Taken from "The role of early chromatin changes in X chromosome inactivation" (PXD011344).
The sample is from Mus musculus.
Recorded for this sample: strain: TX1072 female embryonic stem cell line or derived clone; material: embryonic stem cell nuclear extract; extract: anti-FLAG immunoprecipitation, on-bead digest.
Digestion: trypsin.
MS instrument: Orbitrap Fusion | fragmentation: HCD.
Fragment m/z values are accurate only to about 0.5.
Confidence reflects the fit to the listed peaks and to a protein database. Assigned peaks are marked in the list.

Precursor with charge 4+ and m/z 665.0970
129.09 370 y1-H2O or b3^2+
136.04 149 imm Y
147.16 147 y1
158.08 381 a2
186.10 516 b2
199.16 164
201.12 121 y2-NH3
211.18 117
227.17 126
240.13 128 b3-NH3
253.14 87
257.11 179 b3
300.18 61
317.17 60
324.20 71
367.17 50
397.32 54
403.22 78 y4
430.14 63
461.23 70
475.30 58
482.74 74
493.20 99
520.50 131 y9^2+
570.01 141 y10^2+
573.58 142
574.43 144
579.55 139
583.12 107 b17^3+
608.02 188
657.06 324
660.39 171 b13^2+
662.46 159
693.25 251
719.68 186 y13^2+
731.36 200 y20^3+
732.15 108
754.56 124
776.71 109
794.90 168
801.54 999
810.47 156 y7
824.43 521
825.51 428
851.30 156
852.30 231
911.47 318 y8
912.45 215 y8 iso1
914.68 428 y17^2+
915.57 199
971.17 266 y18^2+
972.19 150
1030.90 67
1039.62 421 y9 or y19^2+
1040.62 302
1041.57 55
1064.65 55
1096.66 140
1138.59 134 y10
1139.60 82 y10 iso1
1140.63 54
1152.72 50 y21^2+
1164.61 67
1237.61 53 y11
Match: NAAPILHLSGMDVTVVKTDYEGQAK
Assignment confidence: 0.99
Theoretical neutral mass: 2656.3531 Da | Error: +2.2 ppm | Intensity explained: 44% | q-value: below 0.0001 | Protein match: Acylglycerol kinase, mitochondrial (Agk, Q9ESW4) | Neutral mass: 2656.359 Da | Residues the ladder does not order: N1-A2, L6-H7, S9-D12, D19-E21, G22-A24